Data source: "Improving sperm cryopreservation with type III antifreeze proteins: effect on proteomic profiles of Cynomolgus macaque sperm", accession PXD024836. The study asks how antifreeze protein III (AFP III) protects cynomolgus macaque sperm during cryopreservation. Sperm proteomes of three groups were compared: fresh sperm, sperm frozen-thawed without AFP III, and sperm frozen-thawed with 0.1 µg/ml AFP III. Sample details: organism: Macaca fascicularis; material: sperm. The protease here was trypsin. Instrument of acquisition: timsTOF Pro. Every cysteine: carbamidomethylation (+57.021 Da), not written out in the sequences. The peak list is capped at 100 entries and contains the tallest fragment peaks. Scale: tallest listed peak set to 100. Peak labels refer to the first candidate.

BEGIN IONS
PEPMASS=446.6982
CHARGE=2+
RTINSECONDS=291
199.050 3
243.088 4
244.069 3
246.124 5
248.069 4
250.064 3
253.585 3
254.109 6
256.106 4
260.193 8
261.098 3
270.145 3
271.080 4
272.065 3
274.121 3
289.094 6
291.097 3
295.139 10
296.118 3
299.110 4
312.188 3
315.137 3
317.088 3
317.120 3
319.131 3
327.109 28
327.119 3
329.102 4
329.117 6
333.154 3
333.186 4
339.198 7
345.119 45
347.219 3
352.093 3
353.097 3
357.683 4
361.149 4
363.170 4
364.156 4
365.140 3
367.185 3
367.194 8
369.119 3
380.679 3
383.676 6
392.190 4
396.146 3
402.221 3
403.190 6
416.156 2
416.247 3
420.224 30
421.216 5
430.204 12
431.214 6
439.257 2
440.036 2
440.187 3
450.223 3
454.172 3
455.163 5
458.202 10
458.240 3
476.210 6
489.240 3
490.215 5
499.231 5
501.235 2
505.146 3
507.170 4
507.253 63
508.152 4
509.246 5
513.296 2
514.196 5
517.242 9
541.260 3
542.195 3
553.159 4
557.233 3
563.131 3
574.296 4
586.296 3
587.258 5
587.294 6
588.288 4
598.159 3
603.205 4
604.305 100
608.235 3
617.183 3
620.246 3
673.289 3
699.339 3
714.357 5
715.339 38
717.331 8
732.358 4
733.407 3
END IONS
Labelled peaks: 260.193 is y2; 420.224 is y3; 507.253 is y4; 604.305 is y5; 732.358 is y6; 289.094 is b2; 403.190 is y3-NH3; 489.240 is y4-H2O; 586.296 is y5-H2O; 714.357 is y6-H2O; 715.339 is y6-NH3; 357.683 is y6-H2O++; 271.080 is b2-H2O; 272.065 is b2-NH3; 369.119 is b3-NH3; 455.163 is b4-H2O; 261.098 is a2; 246.124 is CL-CO internal; 274.121 is CL internal; 327.109 is PSC-H2O internal; 345.119 is PSC internal; 361.149 is SCL internal; 458.202 is PSCL internal
Best match: CQPSCLK (0.99)
PTMs: only the fixed ones; Molecular formula: C35H61N11O12S2; Monoisotopic mass: 891.3943 Da; Bond coverage: 5 of 6; Residues whose order the peaks leave open: L6-K7